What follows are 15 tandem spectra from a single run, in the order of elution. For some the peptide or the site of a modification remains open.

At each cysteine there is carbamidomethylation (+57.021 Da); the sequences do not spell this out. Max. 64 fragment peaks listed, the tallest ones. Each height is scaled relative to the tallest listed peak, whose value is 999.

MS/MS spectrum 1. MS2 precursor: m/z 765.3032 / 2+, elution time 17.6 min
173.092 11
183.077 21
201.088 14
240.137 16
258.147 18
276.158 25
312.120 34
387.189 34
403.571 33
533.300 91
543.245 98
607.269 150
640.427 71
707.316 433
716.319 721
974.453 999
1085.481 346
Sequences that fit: no peptide assigned
Precursor neutral mass: 1528.592 Da

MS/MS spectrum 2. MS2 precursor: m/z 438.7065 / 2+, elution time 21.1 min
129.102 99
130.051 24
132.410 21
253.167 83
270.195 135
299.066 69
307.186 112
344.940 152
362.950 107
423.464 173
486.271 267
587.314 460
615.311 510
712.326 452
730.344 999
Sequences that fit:
#1 LRSEENE - weak, 50%
#2 none of these - weak, 50%
Precursor neutral mass: 875.398 Da
Peaks accounted for: 270.195 is b2, 486.271 is b4, 615.311 is b5, 130.051 is y1-H2O, 253.167 is b2-NH3, 712.326 is b6-NH3, 587.314 is a5

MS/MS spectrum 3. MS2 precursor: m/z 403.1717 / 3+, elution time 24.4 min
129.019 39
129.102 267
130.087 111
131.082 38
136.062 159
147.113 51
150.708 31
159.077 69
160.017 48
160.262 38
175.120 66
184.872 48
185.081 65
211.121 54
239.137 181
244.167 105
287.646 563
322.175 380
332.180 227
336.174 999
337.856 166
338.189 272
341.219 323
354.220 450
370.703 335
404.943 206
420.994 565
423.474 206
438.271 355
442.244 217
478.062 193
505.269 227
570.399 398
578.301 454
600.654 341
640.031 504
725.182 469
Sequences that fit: not identified
Precursor neutral mass: 1206.493 Da

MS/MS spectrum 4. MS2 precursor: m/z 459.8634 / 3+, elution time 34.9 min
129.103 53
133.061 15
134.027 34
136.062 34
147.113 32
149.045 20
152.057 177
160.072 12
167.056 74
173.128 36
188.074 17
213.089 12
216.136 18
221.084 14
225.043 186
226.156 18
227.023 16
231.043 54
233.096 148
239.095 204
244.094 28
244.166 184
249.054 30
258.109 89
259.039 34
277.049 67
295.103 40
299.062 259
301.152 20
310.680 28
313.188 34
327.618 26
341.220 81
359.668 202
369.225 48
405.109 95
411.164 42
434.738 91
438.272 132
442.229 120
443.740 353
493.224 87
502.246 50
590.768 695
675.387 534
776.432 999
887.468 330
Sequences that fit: unassigned
Precursor neutral mass: 1376.568 Da

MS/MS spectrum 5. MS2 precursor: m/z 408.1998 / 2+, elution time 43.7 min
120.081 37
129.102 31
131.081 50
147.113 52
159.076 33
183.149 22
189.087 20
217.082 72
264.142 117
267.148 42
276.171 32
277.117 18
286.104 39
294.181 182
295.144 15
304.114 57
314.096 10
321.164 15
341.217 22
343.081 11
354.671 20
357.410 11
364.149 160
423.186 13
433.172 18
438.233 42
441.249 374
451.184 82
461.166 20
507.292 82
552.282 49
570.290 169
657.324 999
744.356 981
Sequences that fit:
#1 ASYEAFK - moderate, 75%
#2 ASTFDFK - very weak, 5%
#3 none of these - very weak, 20%
Another sequence also explains some of the peaks.
Precursor neutral mass: 814.385 Da
Peaks accounted for for the leading candidate: 147.113 is y1, 294.181 is y2, 657.324 is y5, 744.356 is y6, 159.076 is b2, 451.184 is b4, 129.102 is y1-H2O, 276.171 is y2-H2O, 433.172 is b4-H2O, 131.081 is a2, 423.186 is a4, 364.149 is internal-YEA, 120.081 is immonium F

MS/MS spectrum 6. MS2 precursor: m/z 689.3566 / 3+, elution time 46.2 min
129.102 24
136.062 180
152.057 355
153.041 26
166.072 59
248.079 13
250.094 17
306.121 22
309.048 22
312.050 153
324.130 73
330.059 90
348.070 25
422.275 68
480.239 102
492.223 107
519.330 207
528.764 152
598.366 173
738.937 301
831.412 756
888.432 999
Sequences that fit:
#1 EGHPAPPPVKPPPS[+79.9663]PVNIR - strong, 90%
Precursor mass error: -1.5 ppm
Bond coverage: 5 of 18
Precursor neutral mass: 2065.048 Da
Peaks accounted for: 598.366 is y5, 480.239 is y8^2, 528.764 is y9^2, 324.130 is b3, 492.223 is b5, 738.937 is y14-H3PO4^2, 306.121 is b3-H2O, 422.275 is internal-PPVK, 519.330 is internal-PPPVK

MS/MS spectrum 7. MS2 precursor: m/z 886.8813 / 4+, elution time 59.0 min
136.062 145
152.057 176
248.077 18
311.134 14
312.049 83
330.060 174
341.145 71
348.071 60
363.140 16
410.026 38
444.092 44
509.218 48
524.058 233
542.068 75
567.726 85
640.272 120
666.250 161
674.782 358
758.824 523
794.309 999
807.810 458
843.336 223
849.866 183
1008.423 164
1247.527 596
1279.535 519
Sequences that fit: not identified
Precursor neutral mass: 3543.496 Da

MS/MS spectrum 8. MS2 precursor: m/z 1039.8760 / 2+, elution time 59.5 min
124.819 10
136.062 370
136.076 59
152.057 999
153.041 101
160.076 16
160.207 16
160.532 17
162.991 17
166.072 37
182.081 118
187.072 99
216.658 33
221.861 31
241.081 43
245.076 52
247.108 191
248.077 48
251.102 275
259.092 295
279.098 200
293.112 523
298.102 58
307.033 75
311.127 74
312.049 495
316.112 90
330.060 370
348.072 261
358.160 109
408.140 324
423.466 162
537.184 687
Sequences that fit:
#1 DYEEVGADSAEGDDEGEEY - moderate, 80%
#2 none of these - very weak, 20%
Precursor neutral mass: 2077.737 Da
Peaks accounted for: 182.081 is y1, 311.127 is y2, 279.098 is b2, 408.140 is b3, 537.184 is b4, 293.112 is y2-H2O, 251.102 is a2, 298.102 is internal-EGE-H2O, 316.112 is internal-EGE, 358.160 is internal-EEV, 136.076 is immonium Y

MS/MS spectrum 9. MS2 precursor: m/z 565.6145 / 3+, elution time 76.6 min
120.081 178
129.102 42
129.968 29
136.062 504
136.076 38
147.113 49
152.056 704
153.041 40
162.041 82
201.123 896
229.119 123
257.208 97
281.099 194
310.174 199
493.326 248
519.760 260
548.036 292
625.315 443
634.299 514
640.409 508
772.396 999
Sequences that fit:
#1 DLISHDELFSDIYK - strong, 90%
Precursor mass error: +1.0 ppm
Bond coverage: 5 of 13
Precursor neutral mass: 1693.822 Da
Peaks accounted for: 147.113 is y1, 310.174 is y2, 625.315 is y5, 772.396 is y6, 229.119 is b2, 129.102 is y1-H2O, 201.123 is a2, 120.081 is immonium F, 136.076 is immonium Y

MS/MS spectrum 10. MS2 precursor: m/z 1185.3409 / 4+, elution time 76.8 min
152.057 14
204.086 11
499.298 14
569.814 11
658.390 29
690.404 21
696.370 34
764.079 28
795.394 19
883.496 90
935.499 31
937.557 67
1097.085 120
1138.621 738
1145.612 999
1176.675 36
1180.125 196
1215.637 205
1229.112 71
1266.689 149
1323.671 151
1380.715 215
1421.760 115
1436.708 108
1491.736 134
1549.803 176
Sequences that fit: no confident match
Precursor neutral mass: 4737.334 Da

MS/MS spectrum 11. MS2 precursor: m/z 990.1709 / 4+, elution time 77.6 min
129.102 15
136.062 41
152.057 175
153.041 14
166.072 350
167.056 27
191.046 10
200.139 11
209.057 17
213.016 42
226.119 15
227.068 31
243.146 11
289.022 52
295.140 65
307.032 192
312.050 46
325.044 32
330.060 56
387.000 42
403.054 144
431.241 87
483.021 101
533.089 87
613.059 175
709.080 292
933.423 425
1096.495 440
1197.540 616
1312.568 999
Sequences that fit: no peptide assigned
Precursor neutral mass: 3956.654 Da

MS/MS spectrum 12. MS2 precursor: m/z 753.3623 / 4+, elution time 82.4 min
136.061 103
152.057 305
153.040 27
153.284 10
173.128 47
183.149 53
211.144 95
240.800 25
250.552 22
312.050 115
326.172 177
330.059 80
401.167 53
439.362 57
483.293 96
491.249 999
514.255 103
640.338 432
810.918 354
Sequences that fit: unknown
Precursor neutral mass: 3009.420 Da

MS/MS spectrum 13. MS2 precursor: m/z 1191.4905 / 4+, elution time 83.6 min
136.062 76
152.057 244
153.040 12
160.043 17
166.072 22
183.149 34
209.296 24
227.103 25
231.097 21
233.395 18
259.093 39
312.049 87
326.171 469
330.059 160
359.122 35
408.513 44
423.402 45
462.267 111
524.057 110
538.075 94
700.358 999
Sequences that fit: unidentified
Precursor neutral mass: 4761.933 Da

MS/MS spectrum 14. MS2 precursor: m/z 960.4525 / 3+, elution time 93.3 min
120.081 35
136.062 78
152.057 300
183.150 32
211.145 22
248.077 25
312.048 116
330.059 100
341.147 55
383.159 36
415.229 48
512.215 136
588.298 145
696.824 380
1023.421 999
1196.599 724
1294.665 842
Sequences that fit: unknown
Precursor neutral mass: 2878.336 Da

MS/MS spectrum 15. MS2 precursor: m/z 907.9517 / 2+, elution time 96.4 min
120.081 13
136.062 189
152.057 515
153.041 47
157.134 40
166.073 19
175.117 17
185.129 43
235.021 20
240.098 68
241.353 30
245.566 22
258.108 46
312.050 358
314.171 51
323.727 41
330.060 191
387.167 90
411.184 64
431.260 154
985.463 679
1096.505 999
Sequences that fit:
#1 ALEQFLQEYFDGNLK - moderate, 75%
#2 none of these - very weak, 25%
Precursor neutral mass: 1813.889 Da
Peaks accounted for: 431.260 is y4, 985.463 is y8, 185.129 is b2, 314.171 is b3, 1096.505 is y9-NH3, 157.134 is a2, 240.098 is internal-EQ-H2O, 258.108 is internal-EQ, 120.081 is immonium F

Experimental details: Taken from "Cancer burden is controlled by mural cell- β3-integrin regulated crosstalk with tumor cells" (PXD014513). Taxonomy: Mus musculus. Sample conditions: extract: TiO2 phosphopeptide enrichment. Proteolytic enzyme: trypsin. Instrument for these spectra: Q Exactive Plus.